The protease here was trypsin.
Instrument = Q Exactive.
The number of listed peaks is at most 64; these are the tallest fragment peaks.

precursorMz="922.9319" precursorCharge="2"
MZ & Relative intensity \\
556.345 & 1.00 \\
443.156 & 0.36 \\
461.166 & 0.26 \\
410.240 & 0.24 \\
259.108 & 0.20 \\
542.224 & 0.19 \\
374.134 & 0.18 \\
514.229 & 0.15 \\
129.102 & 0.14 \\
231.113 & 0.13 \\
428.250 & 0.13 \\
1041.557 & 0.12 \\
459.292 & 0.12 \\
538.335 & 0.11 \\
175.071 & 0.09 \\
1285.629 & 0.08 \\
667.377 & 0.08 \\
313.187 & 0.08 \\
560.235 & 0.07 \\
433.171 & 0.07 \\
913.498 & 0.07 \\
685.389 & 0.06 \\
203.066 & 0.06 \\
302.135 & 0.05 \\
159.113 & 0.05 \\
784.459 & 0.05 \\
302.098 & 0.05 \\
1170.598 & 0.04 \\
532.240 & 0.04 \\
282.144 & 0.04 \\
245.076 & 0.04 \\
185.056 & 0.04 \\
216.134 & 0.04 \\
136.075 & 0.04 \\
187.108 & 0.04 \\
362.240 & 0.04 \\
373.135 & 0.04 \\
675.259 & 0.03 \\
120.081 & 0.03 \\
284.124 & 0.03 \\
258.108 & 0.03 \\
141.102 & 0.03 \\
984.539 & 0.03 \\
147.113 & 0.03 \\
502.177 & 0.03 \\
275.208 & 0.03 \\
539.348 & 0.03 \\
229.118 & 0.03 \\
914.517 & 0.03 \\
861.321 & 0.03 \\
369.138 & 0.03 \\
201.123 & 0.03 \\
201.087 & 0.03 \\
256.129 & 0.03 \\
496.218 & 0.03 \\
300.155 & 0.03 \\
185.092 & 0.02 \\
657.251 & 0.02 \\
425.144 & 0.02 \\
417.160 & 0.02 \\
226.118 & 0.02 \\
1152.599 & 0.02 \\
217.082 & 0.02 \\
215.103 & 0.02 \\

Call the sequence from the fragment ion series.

Precursor m/z 922.9319 at 2+ works out to 1843.849 Da neutral mass.

With water plus a proton (19.018) as the starting point, the y ladder from the C-terminus reads:
y1 147.113: +128.095 = K
y2 275.208: +128.095 = K
y3 362.240: +87.032 = S
y4 459.292: +97.052 = P
y5 556.345: +97.053 = P
y6 685.389: +129.044 = E
y7 784.459: +99.070 = V
y8 913.498: +129.039 = E
y9 984.539: +71.041 = A
y10 1041.557: +57.018 = G
y11 1170.598: +129.041 = E
y12 1285.629: +115.031 = D
Delta (MH+ - last y): 559.23 = a gap that this step does not resolve

With a proton (1.007) as the starting point, the b ladder from the N-terminus reads:
b2 259.108: +258.101 = perhaps E + E
b3 374.134: +115.026 = D
b4 461.166: +87.032 = S
b5 560.235: +99.069 = V
b6 675.259: +115.024 = D
b 861.321: +186.062 = a gap that may be W, or A + D, or E + G (this step gives no order)

Putting the steps together: [258.101 Da]DSVDEGAEVEPPSKK. This is not a full sequence.

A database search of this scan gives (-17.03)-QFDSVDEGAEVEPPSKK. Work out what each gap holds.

Gap 258.101 -> (-17.03)-QF (258.100)
Total: 1843.848 Da calculated, 1843.849 Da from the precursor.

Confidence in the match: 0.99
Assigned peaks:
- 120.081: imm F
- 129.102: y(1)-18
- 147.113: y(1)
- 159.113: internal SV-28
- 175.071: internal DS-28
- 185.056: internal DS-18
- 185.092: internal PS
- 187.108: internal SV
- 201.087: internal AE
- 201.123: internal EV-28
- 203.066: internal DS
- 215.103: internal VD
- 216.134: internal SK
- 217.082: internal DE-28
- 229.118: internal EV
- 231.113: a(2)
- 245.076: internal DE
- 258.108: internal EGA
- 259.108: b(2)
- 275.208: y(2)
- 282.144: internal PPS
- 284.124: internal DSV-18
- 300.155: internal AEV
- 302.098: internal DEG
- 302.135: internal DSV
- 313.187: internal PSK
- 362.240: y(3)
- 373.135: internal DEGA
- 374.134: b(3)
- 410.240: internal PPSK
- 417.160: internal DSVD
- 433.171: a(4)
- 443.156: b(4)-18
- 459.292: y(4)
- 461.166: b(4)
- 532.240: a(5)
- 538.335: y(5)-18
- 542.224: b(5)-18
- 556.345: y(5)
- 560.235: b(5)
- 657.251: b(6)-18
- 667.377: y(6)-18
- 675.259: b(6)
- 685.389: y(6)
- 784.459: y(7)
- 861.321: b(8)
- 913.498: y(8)
- 984.539: y(9)
- 1041.557: y(10)
- 1152.599: y(11)-18
- 1170.598: y(11)
- 1285.629: y(12)